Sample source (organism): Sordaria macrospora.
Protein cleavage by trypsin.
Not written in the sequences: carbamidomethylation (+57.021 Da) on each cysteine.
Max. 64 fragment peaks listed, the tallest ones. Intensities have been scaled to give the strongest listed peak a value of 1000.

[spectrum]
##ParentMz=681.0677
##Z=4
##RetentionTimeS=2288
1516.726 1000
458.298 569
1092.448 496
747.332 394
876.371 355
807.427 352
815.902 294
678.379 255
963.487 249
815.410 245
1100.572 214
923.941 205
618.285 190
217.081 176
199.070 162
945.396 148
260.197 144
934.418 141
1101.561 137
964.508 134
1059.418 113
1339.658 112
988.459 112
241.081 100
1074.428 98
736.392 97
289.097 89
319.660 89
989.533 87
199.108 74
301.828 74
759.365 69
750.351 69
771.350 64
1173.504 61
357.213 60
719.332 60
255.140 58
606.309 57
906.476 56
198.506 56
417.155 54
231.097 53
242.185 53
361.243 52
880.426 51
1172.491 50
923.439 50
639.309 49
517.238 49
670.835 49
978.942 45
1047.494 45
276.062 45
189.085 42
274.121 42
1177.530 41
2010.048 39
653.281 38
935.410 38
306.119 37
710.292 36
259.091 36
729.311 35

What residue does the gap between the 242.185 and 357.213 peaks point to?
Subtraction gives 115.028, which matches the residue mass of aspartate (D) (115.027).

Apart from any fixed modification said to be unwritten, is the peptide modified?
No modification to report.

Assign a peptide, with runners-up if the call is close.
KIDCTEESELCQQHGVEGYPTLK
ID confidence: firm

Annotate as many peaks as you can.
189.085 (int ES-CO), 199.070 (int ES-H2O), 199.108 (int PT), 217.081 (int ES), 231.097 (int TE), 241.081 (int EE-H2O), 242.185 (b2), 259.091 (int EE), 260.197 (y2), 274.121 (int LC), 276.062 (int DC), 289.097 (int CQ), 357.213 (b3), 361.243 (y3), 417.155 (int CQQ), 458.298 (y4), 517.238 (b4), 606.309 (y11-NH3++), 618.285 (b5), 678.379 (y6), 719.332 (a6), 729.311 (b6-H2O), 747.332 (b6), 750.351 (y13-NH3++), 807.427 (y7), 815.410 (y14++), 876.371 (b7), 906.476 (y8), 923.439 (y16++), 945.396 (b8-H2O), 978.942 (y17-H2O++), 1074.428 (b9-H2O), 1092.448 (b9), 1100.572 (y10), 1172.491 (b20-NH3++), 1339.658 (y12-NH3), 1516.726 (y13)

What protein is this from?
Protein disulfide-isomerase (SMACR_00384, A0A8S8ZR77), residues 76 to 98.

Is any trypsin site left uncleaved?
1 in total, after K1.

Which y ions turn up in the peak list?
y2, y3, y4, y6, y7, y8, y10, y13, y14 and y16.